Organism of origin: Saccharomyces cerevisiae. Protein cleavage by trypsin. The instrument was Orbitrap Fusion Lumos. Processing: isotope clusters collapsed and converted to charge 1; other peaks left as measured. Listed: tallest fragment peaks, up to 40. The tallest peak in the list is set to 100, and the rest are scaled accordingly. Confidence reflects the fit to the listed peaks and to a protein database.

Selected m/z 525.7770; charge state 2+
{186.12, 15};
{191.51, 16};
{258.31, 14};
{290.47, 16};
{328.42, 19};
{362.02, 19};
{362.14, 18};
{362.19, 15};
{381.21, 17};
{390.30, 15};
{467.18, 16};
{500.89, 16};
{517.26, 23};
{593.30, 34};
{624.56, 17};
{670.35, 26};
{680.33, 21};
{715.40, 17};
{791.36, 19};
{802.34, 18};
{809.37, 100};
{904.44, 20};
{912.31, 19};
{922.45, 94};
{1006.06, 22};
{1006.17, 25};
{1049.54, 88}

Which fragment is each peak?
381.21	y_3 +YAK
593.30	y_5 +PD
680.33	y_6 +S
809.37	y_7 +E
922.45	y_8 +L
904.44	b_8
791.36	y_7-H2O
517.26	precursor-NH3 2+

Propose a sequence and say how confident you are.
KLESPDYAK
Confidence: 0.99

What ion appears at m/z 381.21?
m/z 381.21 = y_3; the last 3 residues (YAK), charge 1+.

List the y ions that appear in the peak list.
y3, y5, y6, y7 and y8.